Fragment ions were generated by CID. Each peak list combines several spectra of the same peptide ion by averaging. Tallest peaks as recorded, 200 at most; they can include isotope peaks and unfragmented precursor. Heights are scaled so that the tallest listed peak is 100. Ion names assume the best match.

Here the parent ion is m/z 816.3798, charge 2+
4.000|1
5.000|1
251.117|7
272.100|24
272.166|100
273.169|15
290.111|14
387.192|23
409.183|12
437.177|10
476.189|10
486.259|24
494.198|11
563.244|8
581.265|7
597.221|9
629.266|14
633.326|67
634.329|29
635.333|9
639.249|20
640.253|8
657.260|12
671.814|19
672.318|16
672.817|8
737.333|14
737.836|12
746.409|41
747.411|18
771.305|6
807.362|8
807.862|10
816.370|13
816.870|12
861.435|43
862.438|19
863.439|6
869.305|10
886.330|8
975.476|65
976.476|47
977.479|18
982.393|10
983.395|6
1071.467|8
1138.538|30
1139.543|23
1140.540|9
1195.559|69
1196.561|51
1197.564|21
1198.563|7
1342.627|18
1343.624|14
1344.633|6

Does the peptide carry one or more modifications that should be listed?
Negative.

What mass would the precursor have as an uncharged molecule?
From (m/z − 1.00728) × 2 we get 1630.745 Da.

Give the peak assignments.
b3-18 at 272.10, y2 at 272.17, y2+i at 273.17, b3 at 290.11, y3 at 387.19, a4 at 409.18, b4 at 437.18, b5-18 at 476.19, y4 at 486.26, b5 at 494.20, a6 at 629.27, y5 at 633.33, y5+i at 634.33, y5+2i at 635.33, b6-18 at 639.25, b6-18+i at 640.25, b6 at 657.26, y11^2 at 671.81, y11^2+i at 672.32, y11^2+2i at 672.82, y12^2 at 737.33, y12^2+i at 737.84, y6 at 746.41, y6+i at 747.41, b7 at 771.31, parent-18^2 at 807.36, parent-17^2 at 807.86, parent^2 at 816.37, parent^2+i at 816.87, y7 at 861.44, y7+i at 862.44, y7+2i at 863.44, b8-17 at 869.31, b8 at 886.33, y8 at 975.48, y8+i at 976.48, y8+2i at 977.48, b9-17 at 982.39, b9-17+i at 983.40, y9 at 1138.54, y9+i at 1139.54, y9+2i at 1140.54, y10 at 1195.56, y10+i at 1196.56, y10+2i at 1197.56, y10+3i at 1198.56, y11 at 1342.63, y11+i at 1343.62, y11+2i at 1344.63

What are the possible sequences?
  GTMFGYNDLFVDPR 0.99

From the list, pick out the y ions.
y2, y3, y4, y5, y6, y7, y8, y9, y10, y11 and y12.

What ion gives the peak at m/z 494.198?
Peak m/z 494.198 -> b5: the first 5 residues (GTMFG), charge 1+.